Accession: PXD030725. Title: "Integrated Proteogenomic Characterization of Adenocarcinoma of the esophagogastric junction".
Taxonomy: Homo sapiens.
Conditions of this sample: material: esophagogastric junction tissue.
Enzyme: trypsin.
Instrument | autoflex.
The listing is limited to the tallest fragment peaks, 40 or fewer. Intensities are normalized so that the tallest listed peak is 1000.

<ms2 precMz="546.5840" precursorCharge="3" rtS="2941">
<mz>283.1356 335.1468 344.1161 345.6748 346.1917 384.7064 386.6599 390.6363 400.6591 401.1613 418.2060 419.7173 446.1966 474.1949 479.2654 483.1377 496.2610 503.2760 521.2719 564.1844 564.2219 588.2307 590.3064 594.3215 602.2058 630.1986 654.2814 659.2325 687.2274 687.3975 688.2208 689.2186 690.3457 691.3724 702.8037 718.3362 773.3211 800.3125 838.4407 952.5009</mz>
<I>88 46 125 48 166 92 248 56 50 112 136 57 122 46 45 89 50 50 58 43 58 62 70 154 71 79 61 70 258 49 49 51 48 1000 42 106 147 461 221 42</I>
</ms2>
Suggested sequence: C(+47.98)HGHFGLFPANYVK
Confidence in the match: 35%
Fragment ions: 344.1161 (b6 2+), 346.1917 (y6 2+), 400.6591 (b7 2+), 474.1949 (b8 2+), 483.1377 (b4), 496.2610 (y9-NH3 2+), 594.3215 (y5), 630.1986 (b5), 659.2325 (a6), 687.2274 (b6), 691.3724 (y6), 800.3125 (b7), 838.4407 (y7)